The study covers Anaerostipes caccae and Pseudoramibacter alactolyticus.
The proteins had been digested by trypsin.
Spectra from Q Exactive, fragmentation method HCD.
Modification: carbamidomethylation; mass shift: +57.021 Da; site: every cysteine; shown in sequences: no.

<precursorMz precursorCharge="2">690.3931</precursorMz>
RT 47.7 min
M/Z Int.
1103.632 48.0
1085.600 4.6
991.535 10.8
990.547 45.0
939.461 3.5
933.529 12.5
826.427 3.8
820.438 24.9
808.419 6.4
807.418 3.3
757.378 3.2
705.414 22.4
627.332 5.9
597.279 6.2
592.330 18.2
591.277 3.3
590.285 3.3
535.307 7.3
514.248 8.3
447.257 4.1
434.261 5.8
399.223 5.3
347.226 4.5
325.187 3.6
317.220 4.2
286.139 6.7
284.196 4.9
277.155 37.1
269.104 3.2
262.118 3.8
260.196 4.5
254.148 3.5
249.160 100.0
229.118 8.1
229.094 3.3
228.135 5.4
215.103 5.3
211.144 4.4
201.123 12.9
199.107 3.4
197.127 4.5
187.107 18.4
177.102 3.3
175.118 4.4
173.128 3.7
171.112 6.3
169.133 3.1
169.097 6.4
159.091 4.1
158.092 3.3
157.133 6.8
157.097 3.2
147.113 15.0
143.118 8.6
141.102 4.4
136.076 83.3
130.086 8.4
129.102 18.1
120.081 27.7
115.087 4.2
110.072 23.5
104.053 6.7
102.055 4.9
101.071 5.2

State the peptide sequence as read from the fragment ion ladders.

Precursor record: m/z 690.3931 | charge 2+ | neutral mass 1378.772 Da.

y ions read from the C-terminal end; the starting point is water plus a proton (19.018):
y1 147.113: +128.095 = K
y2 260.196: +113.083 = L/I
y3 347.226: +87.030 = S
y4 434.261: +87.035 = S
y5 535.307: +101.046 = T
y6 592.330: +57.023 = G
y7 705.414: +113.084 = L/I
y8 820.438: +115.024 = D
y9 933.529: +113.091 = L/I
y10 990.547: +57.018 = G
y11 1103.632: +113.085 = L/I
End of the y ladder to MH+: 276.15 = perhaps L/I + Y (order unknown)

b series, read from the N-terminus, beginning at a proton (1.007):
b2 277.155: +276.148 = perhaps L/I + Y (order unknown)
b4 447.257: +170.102 = perhaps A + V, or G + L/I (order unknown)

Result: [276.148 Da]LGLDLGTSSLK, incomplete where a mass is shown. Leu and Ile weigh the same, so both are written L.

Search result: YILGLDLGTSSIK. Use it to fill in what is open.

276.148 = YI (calculated 276.147)
Peptide mass: 1378.771 Da (calculated).

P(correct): 99%
Peak annotations:
- 129.102: y1-H2O
- 130.086: y1-NH3
- 136.076: immonium Y
- 143.118: internal LG-CO
- 147.113: y1
- 171.112: internal LG
- 173.128: internal SI-CO
- 201.123: internal SI
- 229.118: internal LD
- 249.160: a2
- 260.196: y2
- 277.155: b2
- 284.196: internal ILG
- 286.139: internal GLD
- 347.226: y3
- 399.223: internal LGLD
- 434.261: y4
- 447.257: b4
- 535.307: y5
- 592.330: y6
- 705.414: y7
- 820.438: y8
- 933.529: y9
- 990.547: y10
- 1103.632: y11